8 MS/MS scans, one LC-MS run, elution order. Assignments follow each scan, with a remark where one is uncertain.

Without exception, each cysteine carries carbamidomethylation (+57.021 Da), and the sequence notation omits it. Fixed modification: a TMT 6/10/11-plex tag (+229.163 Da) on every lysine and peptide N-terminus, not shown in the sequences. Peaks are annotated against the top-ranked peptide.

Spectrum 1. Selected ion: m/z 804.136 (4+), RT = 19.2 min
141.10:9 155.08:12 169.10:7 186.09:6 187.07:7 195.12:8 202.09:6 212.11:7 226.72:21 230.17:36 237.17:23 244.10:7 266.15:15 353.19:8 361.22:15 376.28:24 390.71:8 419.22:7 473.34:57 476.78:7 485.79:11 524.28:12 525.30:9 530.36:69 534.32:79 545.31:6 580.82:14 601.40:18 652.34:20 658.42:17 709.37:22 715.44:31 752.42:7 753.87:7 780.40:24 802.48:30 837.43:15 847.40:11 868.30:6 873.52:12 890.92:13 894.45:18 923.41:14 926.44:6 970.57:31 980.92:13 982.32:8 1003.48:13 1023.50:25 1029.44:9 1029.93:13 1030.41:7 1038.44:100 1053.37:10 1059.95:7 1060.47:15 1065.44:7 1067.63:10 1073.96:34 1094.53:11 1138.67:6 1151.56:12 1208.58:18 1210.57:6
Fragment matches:
376.28 y1 +K
473.34 y2 +P
237.17 y2²⁺
530.36 y3 +G
601.40 y4 +A
658.42 y5 +G
715.44 y6 +G
802.48 y7 +S
873.52 y8 +A
970.57 y9 +P
485.79 y9²⁺
1067.63 y10 +P
534.32 y10²⁺
1138.67 y11 +A
847.40 y16²⁺
890.92 y17²⁺ +S
926.44 y18²⁺ +A
1003.48 y20²⁺ +PG
361.22 b1 +M
524.28 b2 +Y
652.34 b3 +Q
709.37 b4 +G
780.40 b5 +A
837.43 b6 +G
894.45 b7 +G
1023.50 b8 +E
1094.53 b9 +A
1151.56 b10 +G
1208.58 b11 +G
476.78 y9-H2O²⁺
752.42 a5
141.10 AP-CO internal
155.08 GP internal
169.10 AP internal
186.09 QG internal
187.07 GE internal
195.12 PP internal
202.09 SGG internal
212.11 GGP internal
244.10 GGE internal
266.15 APP internal
353.19 PPAS internal
230.17 cleaved tag
Peptide call: MYQGAGGEAGGPGASGMDDDAPPASGGAGPK plus a sodium ion in place of a proton (+21.982 Da), site not determined
Confidence: 90%
Alternatives: nothing close
Measured neutral mass: 3212.515 Da

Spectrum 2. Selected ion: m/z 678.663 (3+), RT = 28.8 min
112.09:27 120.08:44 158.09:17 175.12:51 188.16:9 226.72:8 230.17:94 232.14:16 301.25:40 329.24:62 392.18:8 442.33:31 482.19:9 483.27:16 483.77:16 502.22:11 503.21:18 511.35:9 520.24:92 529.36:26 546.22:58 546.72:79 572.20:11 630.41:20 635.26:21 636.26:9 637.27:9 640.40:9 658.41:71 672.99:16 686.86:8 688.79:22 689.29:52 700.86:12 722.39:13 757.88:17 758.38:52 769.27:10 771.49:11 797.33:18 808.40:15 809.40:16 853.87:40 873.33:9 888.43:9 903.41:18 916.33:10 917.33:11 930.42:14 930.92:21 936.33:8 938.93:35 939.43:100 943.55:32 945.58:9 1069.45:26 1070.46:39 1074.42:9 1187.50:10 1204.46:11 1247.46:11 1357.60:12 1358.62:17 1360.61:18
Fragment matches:
175.12 y1 +R
232.14 y2 +G
392.18 y3 +C
520.24 y4 +Q
635.26 y5 +D
1069.45 y9
688.79 y12²⁺ +LGD(+21.98)
329.24 b1 +V
442.33 b2 +I
529.36 b3 +S
658.41 b4 +E
771.49 b5 +L
158.09 y1-NH3
502.22 y4-H2O
503.21 y4-NH3
511.35 b3-H2O
640.40 b4-H2O
301.25 a1
630.41 a4
112.09 imm(R-NH3)
120.08 imm(F)
230.17 cleaved tag
Peptide call: VISELGDSAFEDQCGR and a sodium ion in place of a proton (+21.982 Da), position not fixed by the fragments
Confidence: 90%
Alternatives: nothing close
Measured neutral mass: 2032.967 Da

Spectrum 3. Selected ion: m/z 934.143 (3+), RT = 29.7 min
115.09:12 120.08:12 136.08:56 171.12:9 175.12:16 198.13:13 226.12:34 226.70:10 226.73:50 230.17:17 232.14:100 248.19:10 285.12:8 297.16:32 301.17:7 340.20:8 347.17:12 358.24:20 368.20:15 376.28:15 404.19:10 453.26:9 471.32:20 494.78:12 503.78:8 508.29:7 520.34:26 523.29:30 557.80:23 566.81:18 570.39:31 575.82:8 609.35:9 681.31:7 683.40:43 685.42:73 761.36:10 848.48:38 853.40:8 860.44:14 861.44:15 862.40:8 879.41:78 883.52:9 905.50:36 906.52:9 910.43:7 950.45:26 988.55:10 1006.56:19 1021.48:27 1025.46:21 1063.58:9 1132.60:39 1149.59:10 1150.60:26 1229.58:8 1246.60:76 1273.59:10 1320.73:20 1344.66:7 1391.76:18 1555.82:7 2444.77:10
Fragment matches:
175.12 y1 +R
232.14 y2 +G
347.17 y3 +N(+0.98)
404.19 y4 +G
681.31 y6 +NY
879.41 y8 +PT
950.45 y9 +A
1021.48 y10 +A
1246.60 y12 +PQ
358.24 b1 +Q
471.32 b2 +L
570.39 b3 +V
685.42 b4 +D
848.48 b5 +Y
905.50 b6 +G
1006.56 b7 +T
1063.58 b8 +G
1150.60 b9 +S
1320.73 b11 +LG
1391.76 b12 +A
1229.58 y12-NH3
988.55 b7-H2O
1132.60 b9-H2O
171.12 LG internal
198.13 PQ-CO internal
226.12 PQ internal
297.16 PQA internal
368.20 PQAA internal
136.08 imm(Y)
230.17 cleaved tag
906.52 b6+i
Peptide call: QLVDYGTGSLGAYPQAAPTNYGN(+0.98)GR
Confidence: 99%
Alternatives: nothing close
Measured neutral mass: 2799.407 Da

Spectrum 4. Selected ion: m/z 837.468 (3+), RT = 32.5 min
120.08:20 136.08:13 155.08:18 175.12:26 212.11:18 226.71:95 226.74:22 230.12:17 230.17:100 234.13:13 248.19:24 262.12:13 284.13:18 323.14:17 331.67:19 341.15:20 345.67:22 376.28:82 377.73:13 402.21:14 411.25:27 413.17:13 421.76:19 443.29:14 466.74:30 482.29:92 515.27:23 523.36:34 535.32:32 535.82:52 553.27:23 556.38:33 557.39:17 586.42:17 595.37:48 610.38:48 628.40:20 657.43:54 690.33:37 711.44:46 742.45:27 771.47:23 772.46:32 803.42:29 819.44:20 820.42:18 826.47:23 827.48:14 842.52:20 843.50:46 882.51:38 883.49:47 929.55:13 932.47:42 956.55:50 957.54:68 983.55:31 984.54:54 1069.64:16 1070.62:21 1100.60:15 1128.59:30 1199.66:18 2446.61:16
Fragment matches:
376.28 y1 +K
523.36 y2 +F
610.38 y3 +S
711.44 y4 +T
826.47 y5 +N(+0.98)
883.49 y6 +G
984.54 y7 +T
443.29 b2 +VN
556.38 b3 +L
657.43 b4 +T
771.47 b5 +N
842.52 b6 +A
956.55 b7 +N
1069.64 b8 +L
212.11 GAT-H2O internal
230.12 GAT internal
120.08 imm(F)
230.17 cleaved tag
557.39 b3+i
827.48 y5+i
1070.62 b8+i
Peptide call: VNLTNANLEGATVTGN(+0.98)TSFK
Confidence: 45%
Alternatives: VNLTN(+0.98)ANLEGATVTGNTSFK - 25%; VNLTNAN(+0.98)LEGATVTGNTSFK - 20%
Same sequence; the site is what is uncertain.
Measured neutral mass: 2509.382 Da

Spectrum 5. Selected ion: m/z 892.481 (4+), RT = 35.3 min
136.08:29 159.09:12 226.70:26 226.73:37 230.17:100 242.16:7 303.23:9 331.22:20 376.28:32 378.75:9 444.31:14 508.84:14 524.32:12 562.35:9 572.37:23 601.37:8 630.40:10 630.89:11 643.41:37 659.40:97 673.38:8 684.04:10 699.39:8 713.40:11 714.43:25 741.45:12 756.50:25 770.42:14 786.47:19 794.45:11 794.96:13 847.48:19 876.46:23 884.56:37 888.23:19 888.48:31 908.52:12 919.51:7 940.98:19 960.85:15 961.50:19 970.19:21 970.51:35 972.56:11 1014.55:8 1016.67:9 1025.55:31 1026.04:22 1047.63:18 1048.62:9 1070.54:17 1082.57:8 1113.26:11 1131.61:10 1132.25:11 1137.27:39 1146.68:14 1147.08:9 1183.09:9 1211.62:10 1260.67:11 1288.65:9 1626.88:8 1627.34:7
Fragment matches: no ion series assigned
Peptide call: no reliable match
Measured neutral mass: 3565.895 Da

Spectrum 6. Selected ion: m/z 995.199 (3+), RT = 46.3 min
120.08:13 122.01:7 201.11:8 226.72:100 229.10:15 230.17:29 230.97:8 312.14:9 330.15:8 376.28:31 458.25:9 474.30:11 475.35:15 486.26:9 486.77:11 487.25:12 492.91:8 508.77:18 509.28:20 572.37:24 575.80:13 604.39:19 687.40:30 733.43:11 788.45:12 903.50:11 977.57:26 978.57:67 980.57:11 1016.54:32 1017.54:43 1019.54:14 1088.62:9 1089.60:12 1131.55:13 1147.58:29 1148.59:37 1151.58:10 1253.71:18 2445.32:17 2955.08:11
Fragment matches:
376.28 y1 +K
475.35 y2 +V
604.39 y3 +E
733.43 y4 +E
977.57 y6 +PF
572.37 b4
687.40 b5 +D
788.45 b6 +T
1016.54 b8 +NN
1147.58 b9 +M
1088.62 y7-NH3
330.15 TNN internal
120.08 imm(F)
230.17 cleaved tag
1148.59 b9+i
Peptide call: AATVDTNNMPMTGVVFQPFEEVK
Confidence: 90%
Alternatives: nothing close
Measured neutral mass: 2982.575 Da

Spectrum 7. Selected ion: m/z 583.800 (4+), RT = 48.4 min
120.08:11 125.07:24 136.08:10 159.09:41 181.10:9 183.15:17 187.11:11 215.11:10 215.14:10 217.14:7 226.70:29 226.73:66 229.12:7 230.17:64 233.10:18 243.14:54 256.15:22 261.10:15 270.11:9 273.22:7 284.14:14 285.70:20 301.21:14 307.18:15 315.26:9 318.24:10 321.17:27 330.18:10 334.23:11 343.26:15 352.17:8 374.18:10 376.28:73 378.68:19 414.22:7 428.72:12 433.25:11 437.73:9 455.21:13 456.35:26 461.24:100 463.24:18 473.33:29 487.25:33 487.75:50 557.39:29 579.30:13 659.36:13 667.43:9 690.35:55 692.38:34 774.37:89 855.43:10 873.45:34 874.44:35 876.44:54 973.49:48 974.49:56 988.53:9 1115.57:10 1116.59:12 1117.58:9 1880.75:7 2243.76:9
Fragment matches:
376.28 y1 +K
690.35 y4 +D(-18.01)GC
876.44 y5 +W
973.49 y6 +P
487.25 y6²⁺
301.21 b1 +A
461.24 b2 +C
659.36 b4 +PT
774.37 b5 +D
873.45 b6 +V
1115.57 b8 +LE
855.43 b6-H2O
273.22 a1
433.25 a2
579.30 prec-H2O⁴⁺
374.18 LEM internal
159.09 imm(W)
230.17 cleaved tag
874.44 b6+i
974.49 y6+i
1116.59 b8+i
1117.58 b8+2i
Peptide call: ACPTDVLEMIPWD(-18.01)GCK
Confidence: 90%
Alternatives: nothing close
Measured neutral mass: 2331.171 Da

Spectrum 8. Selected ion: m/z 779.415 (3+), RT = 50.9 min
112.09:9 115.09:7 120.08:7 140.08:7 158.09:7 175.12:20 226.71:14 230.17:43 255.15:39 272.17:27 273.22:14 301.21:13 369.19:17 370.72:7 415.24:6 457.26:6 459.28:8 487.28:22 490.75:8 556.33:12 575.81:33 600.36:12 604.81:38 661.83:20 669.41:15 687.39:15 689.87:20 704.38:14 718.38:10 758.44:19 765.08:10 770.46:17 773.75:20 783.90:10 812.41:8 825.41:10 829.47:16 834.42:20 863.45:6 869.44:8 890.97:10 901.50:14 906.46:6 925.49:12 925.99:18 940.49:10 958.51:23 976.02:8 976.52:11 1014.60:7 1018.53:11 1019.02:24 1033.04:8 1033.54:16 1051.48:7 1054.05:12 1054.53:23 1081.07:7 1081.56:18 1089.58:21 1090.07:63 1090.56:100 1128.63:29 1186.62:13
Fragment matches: no ion series assigned
Peptide call: no reliable match
Measured neutral mass: 2335.223 Da

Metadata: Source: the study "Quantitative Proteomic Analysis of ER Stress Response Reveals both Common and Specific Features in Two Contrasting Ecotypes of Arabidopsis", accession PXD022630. Species sampled: Arabidopsis thaliana. Sample conditions: material: whole seedlings. Protease: trypsin. Fragmentation by HCD; spectra measured on Q Exactive.